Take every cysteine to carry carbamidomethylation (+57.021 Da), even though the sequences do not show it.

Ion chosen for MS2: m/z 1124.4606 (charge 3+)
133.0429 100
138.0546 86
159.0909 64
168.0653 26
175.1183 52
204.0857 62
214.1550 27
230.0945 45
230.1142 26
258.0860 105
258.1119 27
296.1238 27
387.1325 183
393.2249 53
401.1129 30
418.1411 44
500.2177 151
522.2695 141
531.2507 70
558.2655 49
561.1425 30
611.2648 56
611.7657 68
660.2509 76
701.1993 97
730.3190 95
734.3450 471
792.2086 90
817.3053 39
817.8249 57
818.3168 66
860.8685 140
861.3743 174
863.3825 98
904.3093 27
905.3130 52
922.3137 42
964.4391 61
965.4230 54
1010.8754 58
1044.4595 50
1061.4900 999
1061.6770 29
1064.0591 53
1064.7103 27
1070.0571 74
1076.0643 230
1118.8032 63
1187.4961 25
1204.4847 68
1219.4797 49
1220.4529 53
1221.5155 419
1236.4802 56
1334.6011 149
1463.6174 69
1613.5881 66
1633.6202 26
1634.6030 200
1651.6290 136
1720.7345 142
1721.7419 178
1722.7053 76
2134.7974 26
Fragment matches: {"Imm-C(cam)": 133.0429, "Imm-W": 159.0909, "y1": 175.1183, "a2": 230.1142, "b2": 258.1119, "int(PCE)": 387.1325, "y3": 393.2249, "b3-NH3": 401.1129, "b3": 418.1411, "int(PCEL)": 500.2177, "y4": 522.2695, "y9²⁺": 531.2507, "b4-NH3": 561.1425, "y10²⁺": 611.2648, "y10²⁺ iso1": 611.7657, "int(PCELC)": 660.2509, "y6": 734.3450, "b6-NH3": 792.2086, "b14-H2O²⁺": 817.3053, "y14²⁺": 860.8685, "y14²⁺ iso1": 861.3743, "y7": 863.3825, "b7-H2O": 904.3093, "b7": 922.3137, "y8": 964.4391, "b17-NH3²⁺": 1010.8754, "y9-NH3": 1044.4595, "y9": 1061.4900, "b20²⁺": 1204.4847, "y10": 1221.5155, "b10": 1236.4802, "y11": 1334.6011, "b14-H2O": 1633.6202, "b14-NH3": 1634.6030, "b14": 1651.6290, "y14": 1720.7345, "y14 iso1": 1721.7419}
Rank 1: QECCCALKGEGWGDPCELCPTEPDEAFR [0.99]
Mods: only the fixed ones | Formula: C138H207N39O50S5 | Monoisotopic mass: 3370.3458 Da | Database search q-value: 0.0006 | Source protein: Fibrillin-1 (FBN1, P35555) | Precursor neutral mass: 3370.360 Da

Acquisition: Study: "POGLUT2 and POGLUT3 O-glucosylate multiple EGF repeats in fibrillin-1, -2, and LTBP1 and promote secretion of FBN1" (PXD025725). Derived from Homo sapiens. Experimental condition: strain: HEK293T; material: recombinant protein purified from conditioned medium; genotype: POGLUT2 and POGLUT3 double knockout; protein: FBN1 C-terminal fragment. The protease here was trypsin. Recorded with HCD fragmentation (instrument: Q Exactive).